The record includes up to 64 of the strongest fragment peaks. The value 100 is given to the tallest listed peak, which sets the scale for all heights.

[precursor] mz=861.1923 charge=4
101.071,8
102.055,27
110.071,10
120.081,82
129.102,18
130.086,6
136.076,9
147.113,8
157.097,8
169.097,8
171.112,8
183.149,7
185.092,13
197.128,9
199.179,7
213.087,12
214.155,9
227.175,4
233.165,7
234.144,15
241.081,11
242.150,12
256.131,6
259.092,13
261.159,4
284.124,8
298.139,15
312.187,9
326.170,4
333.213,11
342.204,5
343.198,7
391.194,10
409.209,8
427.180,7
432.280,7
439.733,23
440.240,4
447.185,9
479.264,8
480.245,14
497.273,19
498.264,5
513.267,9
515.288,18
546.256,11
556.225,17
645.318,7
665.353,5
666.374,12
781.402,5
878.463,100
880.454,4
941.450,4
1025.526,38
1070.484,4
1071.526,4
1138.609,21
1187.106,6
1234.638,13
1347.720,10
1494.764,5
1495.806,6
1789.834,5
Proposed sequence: QLTTAPAEEEPSSNEIHIGSLVIFPDAYVVSK
Confidence: very likely, 90%
Mods: none
Formula: C154H241N37O52
Theoretical neutral mass: 3440.7351 Da
Explained intensity: 82%
Cleavages seen: 14 of 31
Fragment assignments: y1 at 147.113; y2 at 234.144; y3 at 333.213; y4 at 432.280; y6 at 666.374; y7 at 781.402; y8 at 878.463; y8²⁺ at 439.733; y9 at 1025.526; y9²⁺ at 513.267; y10 at 1138.609; b2 at 242.150; b3 at 343.198; b5 at 515.288; b9 at 941.450; b10 at 1070.484; y1-H2O at 129.102; y1-NH3 at 130.086; b3-NH3 at 326.170; b5-H2O at 497.273; b5-NH3 at 498.264; b7-H2O at 665.353; a1 at 101.071; a2 at 214.155; int PS-CO at 157.097; int AP at 169.097; int IG at 171.112; int PS at 185.092; int PD at 213.087; int IF-CO at 233.165; int EE-H2O at 241.081; int EE at 259.092; int IF at 261.159; int PDA at 284.124; int PAE at 298.139; int PAEE at 427.180; int PDAY at 447.185; int PDAYV at 546.256; int PAEEE at 556.225; int PDAYVV at 645.318; imm(E) at 102.055; imm(H) at 110.071; imm(F) at 120.081; imm(Y) at 136.076

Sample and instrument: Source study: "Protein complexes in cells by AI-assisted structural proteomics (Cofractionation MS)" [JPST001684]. Species of origin: Bacillus subtilis subsp. subtilis str. 168. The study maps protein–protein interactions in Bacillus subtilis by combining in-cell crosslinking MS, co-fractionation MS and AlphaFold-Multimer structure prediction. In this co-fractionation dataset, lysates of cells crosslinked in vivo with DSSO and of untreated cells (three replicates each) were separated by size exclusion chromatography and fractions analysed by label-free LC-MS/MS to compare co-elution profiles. Recorded for this sample: strain: 168. Digested with trypsin. The measurements were made on Q Exactive.